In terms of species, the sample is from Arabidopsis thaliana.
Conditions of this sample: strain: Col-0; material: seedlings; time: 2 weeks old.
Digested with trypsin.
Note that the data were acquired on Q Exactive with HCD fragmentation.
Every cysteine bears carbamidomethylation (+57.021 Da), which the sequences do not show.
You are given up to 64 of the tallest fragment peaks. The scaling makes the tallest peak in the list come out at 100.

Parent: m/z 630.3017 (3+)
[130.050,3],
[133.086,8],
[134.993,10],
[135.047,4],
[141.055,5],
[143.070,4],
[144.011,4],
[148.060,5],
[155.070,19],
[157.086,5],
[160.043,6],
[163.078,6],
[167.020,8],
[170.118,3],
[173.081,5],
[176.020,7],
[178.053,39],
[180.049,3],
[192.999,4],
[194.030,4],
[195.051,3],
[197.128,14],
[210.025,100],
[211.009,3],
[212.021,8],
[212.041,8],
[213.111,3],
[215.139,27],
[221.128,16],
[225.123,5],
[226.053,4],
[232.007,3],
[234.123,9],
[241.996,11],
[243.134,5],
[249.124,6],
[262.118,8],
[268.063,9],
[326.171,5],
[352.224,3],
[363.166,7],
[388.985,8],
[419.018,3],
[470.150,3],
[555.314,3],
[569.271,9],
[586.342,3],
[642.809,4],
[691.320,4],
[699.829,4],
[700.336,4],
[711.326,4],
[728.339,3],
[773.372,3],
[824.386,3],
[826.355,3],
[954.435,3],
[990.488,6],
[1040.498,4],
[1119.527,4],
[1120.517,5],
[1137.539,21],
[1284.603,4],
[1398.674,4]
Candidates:
  EITFNFPTIDKLDGQE with a sodium ion in place of a proton (+21.982 Da); the site is not settled (probable, 90%)
Source protein: Ribulose bisphosphate carboxylase large chain (rbcL, O03042) | Protein positions: 464-479 | Species: Arabidopsis thaliana | Neutral mass: 1887.883 Da
Fragment annotation: 215.139 a2, 1137.539 y10, 569.271 y10++, 363.166 internal TFN, 326.171 b3-H2O, 1120.517 y10-NH3, 243.134 b2, 148.060 y1, 225.123 b2-H2O, 1398.674 y12, 691.320 y12-NH3++, 700.336 y12++ M+1, 711.326 y6, 642.809 y11++, 1040.498 y9, 699.829 y12++, 1284.603 y11, 1119.527 y10-H2O, 826.355 y7, 555.314 internal PTIDK, 470.150 y4, 773.372 y13++, 130.050 y1-H2O